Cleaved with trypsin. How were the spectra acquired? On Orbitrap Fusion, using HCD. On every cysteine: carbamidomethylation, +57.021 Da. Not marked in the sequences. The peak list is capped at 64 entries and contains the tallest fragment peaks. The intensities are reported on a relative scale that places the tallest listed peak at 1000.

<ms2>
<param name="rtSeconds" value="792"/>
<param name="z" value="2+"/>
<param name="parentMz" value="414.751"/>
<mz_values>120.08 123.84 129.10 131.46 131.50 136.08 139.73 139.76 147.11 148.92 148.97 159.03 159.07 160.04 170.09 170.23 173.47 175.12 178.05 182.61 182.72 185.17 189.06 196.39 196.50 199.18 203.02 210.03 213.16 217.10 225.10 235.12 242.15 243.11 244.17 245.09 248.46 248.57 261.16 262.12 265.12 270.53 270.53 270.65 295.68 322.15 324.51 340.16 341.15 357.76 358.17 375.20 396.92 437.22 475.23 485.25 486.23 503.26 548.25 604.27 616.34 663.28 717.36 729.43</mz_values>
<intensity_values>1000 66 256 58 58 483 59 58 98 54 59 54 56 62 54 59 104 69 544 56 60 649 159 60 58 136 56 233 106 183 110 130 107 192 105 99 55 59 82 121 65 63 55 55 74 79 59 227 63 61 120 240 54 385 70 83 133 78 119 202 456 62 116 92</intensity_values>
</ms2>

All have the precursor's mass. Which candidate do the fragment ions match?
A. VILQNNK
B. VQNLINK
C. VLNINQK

A
Counting the matched b and y ions gives 7 for A, 4 for B and 4 for C.

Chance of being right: 99%
Peaks accounted for:
mz,ion
185.17,a2
616.34,y5
129.10,y1-H2O
375.20,y3
486.23,y4-NH3
358.17,y3-NH3
213.16,b2
147.11,y1
729.43,y6
485.25,y4-H2O
261.16,y2
503.26,y4